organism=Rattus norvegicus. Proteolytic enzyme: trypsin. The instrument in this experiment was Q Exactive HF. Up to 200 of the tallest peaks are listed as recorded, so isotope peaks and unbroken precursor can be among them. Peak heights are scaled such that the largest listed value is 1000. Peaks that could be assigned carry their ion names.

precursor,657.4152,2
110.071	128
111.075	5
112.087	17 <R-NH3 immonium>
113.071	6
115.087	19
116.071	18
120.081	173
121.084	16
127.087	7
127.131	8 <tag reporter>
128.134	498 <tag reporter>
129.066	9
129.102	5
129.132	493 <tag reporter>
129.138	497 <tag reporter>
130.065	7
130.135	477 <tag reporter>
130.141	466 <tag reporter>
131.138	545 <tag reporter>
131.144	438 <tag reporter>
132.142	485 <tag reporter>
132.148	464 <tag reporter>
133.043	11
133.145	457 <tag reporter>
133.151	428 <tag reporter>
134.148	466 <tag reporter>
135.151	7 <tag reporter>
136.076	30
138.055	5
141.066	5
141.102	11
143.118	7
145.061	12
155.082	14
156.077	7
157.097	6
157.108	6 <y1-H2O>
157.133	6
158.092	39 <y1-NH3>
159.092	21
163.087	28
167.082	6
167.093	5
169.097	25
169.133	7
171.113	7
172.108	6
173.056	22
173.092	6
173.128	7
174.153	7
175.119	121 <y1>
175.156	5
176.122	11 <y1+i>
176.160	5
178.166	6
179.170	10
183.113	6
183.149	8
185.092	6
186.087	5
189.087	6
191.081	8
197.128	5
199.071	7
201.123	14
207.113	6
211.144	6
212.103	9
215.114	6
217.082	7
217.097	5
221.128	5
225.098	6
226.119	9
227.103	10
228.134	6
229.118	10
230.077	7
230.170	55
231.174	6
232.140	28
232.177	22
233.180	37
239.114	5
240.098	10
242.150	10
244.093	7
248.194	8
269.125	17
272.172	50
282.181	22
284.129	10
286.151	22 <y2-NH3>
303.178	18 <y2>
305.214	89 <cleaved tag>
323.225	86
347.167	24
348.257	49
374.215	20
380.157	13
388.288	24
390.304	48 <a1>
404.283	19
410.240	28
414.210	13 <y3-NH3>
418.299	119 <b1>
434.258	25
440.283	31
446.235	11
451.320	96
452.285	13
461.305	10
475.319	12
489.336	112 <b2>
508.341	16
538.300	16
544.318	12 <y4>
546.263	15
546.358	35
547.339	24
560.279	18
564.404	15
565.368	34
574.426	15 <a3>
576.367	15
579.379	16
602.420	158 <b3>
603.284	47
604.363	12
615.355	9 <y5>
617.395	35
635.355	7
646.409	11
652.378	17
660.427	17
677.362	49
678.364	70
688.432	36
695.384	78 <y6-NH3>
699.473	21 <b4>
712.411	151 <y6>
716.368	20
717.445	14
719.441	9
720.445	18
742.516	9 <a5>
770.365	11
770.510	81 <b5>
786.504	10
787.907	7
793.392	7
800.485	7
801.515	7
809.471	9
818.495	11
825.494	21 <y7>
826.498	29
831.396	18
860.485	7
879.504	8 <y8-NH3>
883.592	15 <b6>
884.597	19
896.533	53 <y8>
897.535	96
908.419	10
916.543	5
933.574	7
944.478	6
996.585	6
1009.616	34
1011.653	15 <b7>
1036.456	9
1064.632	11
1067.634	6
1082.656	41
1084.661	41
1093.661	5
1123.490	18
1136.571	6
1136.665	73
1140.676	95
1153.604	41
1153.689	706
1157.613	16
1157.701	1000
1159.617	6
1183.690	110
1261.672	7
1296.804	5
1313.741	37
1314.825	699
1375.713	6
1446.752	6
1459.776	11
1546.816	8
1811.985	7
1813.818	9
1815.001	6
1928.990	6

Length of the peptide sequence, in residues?
Its length is 9 residues.

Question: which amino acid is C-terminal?
It is arginine (R).

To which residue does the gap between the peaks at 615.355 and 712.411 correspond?
A residue mass of 97.053, that of proline (P), matches the observed gap of 97.056.

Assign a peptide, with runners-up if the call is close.
- (+304.21)-LALPALQQR: confident

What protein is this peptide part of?
Histone deacetylase 4 (Hdac4, Q99P99), residues 375 to 383.

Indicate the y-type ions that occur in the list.
y1, y2, y4, y5, y6, y7 and y8.